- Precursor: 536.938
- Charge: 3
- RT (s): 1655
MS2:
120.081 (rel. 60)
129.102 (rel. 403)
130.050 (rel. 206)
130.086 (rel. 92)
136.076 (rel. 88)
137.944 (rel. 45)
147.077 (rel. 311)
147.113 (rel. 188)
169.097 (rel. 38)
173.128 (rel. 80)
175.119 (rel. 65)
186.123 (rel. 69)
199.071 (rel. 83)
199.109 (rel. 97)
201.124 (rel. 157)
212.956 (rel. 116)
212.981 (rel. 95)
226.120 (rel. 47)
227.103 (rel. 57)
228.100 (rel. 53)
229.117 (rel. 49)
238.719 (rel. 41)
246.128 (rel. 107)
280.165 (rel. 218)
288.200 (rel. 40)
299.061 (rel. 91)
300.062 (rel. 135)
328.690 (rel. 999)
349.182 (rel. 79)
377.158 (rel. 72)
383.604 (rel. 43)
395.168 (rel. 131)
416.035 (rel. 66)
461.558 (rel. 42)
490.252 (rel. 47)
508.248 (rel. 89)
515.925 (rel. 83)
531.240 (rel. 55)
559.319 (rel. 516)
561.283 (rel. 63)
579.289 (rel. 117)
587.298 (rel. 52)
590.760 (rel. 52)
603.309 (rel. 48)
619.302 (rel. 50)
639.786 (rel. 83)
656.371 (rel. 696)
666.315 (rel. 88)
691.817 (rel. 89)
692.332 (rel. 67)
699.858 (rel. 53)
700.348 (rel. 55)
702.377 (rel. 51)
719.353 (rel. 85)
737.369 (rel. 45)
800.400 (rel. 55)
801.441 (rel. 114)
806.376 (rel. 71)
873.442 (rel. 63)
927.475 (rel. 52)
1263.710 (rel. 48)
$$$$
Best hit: EHQLASASEPPLSSR - high, 99%
Chemical formula: C67H109N21O25
Theoretical neutral mass: 1607.7903 Da
Precursor neutral mass: 1607.792 Da
Assigned peaks: 173.128 [LS-CO internal]; 175.119 [y1]; 199.109 [EP-CO internal]; 201.124 [LS internal]; 227.103 [EP internal]; 280.165 [y5²⁺]; 328.690 [y6²⁺]; 349.182 [y3]; 377.158 [b3-H2O]; 395.168 [b3]; 508.248 [b4]; 559.319 [y5]; 561.283 [b5-H2O]; 579.289 [b5]; 656.371 [y6]; 666.315 [b6]; 719.353 [b7-H2O]; 806.376 [b8-H2O]

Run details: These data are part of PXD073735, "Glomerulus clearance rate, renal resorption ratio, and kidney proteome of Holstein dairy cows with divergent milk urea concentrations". The origin of the sample is Bos taurus. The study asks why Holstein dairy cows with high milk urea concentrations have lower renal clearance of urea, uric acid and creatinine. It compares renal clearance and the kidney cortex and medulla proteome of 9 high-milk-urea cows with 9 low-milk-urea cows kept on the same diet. Digestion enzyme: trypsin. The instrument was Q Exactive HF.